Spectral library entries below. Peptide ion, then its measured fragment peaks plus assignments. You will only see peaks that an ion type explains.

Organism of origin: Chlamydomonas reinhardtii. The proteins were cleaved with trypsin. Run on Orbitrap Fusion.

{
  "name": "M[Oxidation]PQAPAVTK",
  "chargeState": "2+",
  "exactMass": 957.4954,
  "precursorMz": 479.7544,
  "x": [129.102, 347.228, 406.237, 447.755, 515.318, 586.355, 697.385, 714.414],
  "abundance": [25, 18, 33, 100, 48, 42, 25, 23],
  "label": ["y1-H2O", "y3", "y8 2+", "precursor-CH4SO 2+", "y5", "y6", "y7-NH3", "y7"]
}
Match probability: 0.99

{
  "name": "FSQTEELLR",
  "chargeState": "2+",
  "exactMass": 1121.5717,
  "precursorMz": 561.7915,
  "x": [84.045, 86.097, 101.071, 120.081, 175.119, 207.112, 216.097, 217.097, 235.107, 288.202, 401.288, 435.736, 479.253, 530.325, 659.371, 760.418, 870.456, 871.447, 888.472, 957.496, 975.499],
  "abundance": [15, 55, 35, 100, 28, 20, 6, 5, 5, 14, 18, 21, 5, 22, 25, 70, 5, 15, 23, 7, 22],
  "label": ["immonium E-H2O", "immonium L/I", "immonium Q", "immonium F", "y1", "a2", "internal-SQ", "b2-H2O", "b2", "y2", "y3", "y7-H2O 2+", "y8-H2O 2+", "y4", "y5", "y6", "y7-H2O", "y7-NH3", "y7", "y8-H2O", "y8"]
}
Match probability: 0.99